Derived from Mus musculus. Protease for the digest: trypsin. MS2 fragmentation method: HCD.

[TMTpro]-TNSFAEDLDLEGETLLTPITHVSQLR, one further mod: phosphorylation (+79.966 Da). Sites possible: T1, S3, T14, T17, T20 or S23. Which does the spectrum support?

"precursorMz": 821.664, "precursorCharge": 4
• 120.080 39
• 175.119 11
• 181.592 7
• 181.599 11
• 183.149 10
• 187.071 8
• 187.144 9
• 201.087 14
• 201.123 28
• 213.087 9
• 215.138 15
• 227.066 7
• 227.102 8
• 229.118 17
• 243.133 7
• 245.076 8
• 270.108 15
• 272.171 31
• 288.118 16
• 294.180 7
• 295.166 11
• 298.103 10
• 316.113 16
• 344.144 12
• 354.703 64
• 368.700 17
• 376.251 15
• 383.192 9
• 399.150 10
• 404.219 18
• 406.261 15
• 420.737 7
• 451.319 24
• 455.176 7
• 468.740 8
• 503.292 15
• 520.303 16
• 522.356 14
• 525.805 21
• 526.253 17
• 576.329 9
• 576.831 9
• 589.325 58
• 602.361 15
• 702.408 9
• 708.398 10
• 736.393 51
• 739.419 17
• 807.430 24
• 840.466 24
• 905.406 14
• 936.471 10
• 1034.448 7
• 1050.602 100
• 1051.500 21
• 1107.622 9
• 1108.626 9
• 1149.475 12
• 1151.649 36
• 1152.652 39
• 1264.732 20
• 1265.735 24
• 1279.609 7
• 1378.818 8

The modification is on S3: [TMTpro]-TNS[Phospho]FAEDLDLEGETLLTPITHVSQLR. b1 at 406.261 and b2 at 520.303 will fit S3 but will not fit T1. Putting the modification on S3 matches b5 at 905.406, b6 at 1034.448 and b7 at 1149.475; putting it on T14 does not. Placement on S3 fits b5 at 905.406, y10 at 1151.649 and y11 at 1264.732; placement on T17 does not.

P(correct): 0.99
Assigned peaks: 1050.602 = y9, 589.325 = b3-H3PO4, 736.393 = b4-H3PO4, 120.080 = Imm-F, 1152.652 = y10+i, 1151.649 = y10, 201.123 = internal DL-CO, 807.430 = b5-H3PO4, 840.466 = y7, 1265.735 = y11+i, 525.805 = y9^2, 1051.500 = b7-H3PO4, 1264.732 = y11, 739.419 = y6, 229.118 = internal DL, 520.303 = b2, 316.113 = internal AED, 288.118 = internal GET, 503.292 = y4, 602.361 = y5, 270.108 = internal GET-H2O, 215.138 = internal TL, 406.261 = b1, 905.406 = b5, 201.087 = internal AE, 1149.475 = b7, 344.144 = internal DLD, 175.119 = y1, 936.471 = b6-H3PO4, 298.103 = internal AED-H2O, 576.831 = y10^2+i, 576.329 = y10^2, 187.144 = internal TL-CO, 187.071 = internal EG, 245.076 = internal ED, 1034.448 = b6, 227.066 = internal ED-H2O, 243.133 = internal LE, 1279.609 = b9-H3PO4, 420.737 = y7^2